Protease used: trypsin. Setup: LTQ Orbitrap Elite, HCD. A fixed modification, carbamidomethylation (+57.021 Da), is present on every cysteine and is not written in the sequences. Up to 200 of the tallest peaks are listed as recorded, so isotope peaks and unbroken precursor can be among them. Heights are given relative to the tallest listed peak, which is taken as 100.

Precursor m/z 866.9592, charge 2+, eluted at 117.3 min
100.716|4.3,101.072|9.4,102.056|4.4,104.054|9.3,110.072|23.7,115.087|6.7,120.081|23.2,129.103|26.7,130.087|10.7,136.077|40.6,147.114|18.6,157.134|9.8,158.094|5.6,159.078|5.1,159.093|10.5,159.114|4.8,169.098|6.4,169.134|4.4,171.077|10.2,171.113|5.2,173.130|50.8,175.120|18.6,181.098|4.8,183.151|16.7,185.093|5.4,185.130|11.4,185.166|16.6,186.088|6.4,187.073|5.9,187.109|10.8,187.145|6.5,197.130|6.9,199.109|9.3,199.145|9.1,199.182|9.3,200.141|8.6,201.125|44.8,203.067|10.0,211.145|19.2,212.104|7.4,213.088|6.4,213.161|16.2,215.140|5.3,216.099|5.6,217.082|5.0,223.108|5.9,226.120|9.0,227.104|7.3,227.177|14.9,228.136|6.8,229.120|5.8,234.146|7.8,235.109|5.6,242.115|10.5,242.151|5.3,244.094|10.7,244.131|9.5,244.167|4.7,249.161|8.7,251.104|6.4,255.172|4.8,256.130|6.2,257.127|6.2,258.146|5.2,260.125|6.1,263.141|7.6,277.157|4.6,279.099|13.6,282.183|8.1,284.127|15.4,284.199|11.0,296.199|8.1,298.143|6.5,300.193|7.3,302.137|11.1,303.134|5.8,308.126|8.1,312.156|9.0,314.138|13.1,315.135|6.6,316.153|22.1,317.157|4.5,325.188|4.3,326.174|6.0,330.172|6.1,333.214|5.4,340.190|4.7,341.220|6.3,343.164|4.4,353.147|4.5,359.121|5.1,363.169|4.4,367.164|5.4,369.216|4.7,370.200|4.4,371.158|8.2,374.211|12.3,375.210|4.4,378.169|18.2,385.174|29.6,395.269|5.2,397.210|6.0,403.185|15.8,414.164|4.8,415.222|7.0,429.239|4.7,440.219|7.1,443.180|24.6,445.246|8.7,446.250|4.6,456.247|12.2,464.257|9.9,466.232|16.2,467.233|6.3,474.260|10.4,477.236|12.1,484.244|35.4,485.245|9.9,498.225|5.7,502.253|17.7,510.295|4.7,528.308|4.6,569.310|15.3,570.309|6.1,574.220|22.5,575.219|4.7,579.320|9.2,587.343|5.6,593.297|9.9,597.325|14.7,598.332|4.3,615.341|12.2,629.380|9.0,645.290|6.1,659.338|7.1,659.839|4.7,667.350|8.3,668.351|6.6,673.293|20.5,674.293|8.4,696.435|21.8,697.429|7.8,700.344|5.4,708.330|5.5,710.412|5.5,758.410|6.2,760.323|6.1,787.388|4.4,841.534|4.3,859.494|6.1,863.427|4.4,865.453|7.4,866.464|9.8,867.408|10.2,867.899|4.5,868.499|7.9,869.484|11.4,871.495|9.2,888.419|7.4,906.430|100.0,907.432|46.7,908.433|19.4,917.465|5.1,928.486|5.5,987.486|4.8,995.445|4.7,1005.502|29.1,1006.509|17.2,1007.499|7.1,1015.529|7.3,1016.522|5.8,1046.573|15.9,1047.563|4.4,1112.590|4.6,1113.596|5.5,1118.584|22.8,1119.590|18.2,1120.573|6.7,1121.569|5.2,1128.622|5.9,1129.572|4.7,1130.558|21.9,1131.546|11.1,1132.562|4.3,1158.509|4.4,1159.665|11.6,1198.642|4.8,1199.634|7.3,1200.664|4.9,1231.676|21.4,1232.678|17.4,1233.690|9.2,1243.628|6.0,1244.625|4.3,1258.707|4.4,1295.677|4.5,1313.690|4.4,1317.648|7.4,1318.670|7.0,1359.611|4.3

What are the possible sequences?
SLDSVILVPTDEMVSK [99%]

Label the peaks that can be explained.
147.114 [y1], 234.146 [y2], 333.214 [y3], 464.257 [y4], 593.297 [y5], 708.330 [y6], 906.430 [y8], 1005.502 [y9], 1118.584 [y10], 1231.676 [y11], 201.125 [b2], 316.153 [b3], 403.185 [b4], 502.253 [b5], 615.341 [b6], 129.103 [y1-H2O], 130.087 [y1-NH3], 446.250 [y4-H2O], 888.419 [y8-H2O], 987.486 [y9-H2O], 298.143 [b3-H2O], 385.174 [b4-H2O], 484.244 [b5-H2O], 597.325 [b6-H2O], 710.412 [b7-H2O], 173.130 [a2], 474.260 [a5], 587.343 [a6], 282.183 [SVI-H2O internal], 284.127 [DSV-H2O internal], 300.193 [SVI internal], 302.137 [DSV internal], 314.138 [PTD internal], 415.222 [LDSV internal], 443.180 [PTDE internal], 574.220 [PTDEM internal], 673.293 [PTDEMV internal], 102.056 [imm. E], 104.054 [imm. M], 317.157 [b3 M+1], 485.245 [b5-H2O M+1], 575.219 [PTDEM internal M+1], 598.332 [b6-H2O M+1], 674.293 [PTDEMV internal M+1], 907.432 [y8 M+1], 908.433 [y8 M+2], 1006.509 [y9 M+1], 1119.590 [y10 M+1], 1232.678 [y11 M+1], 1233.690 [y11 M+2]

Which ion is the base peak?
You are looking at y8 at m/z 906.430, which corresponds to the last 8 residues (PTDEMVSK), charge 1+.

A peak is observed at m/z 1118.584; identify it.
The annotation at m/z 1118.584 is y10, which stands for the last 10 residues (LVPTDEMVSK), charge 1+.

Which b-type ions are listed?
b2, b3, b4, b5 and b6.

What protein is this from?
Uncharacterized protein (CAALFM_CR07310WA, A0A1D8PTG3), residues 121 to 136.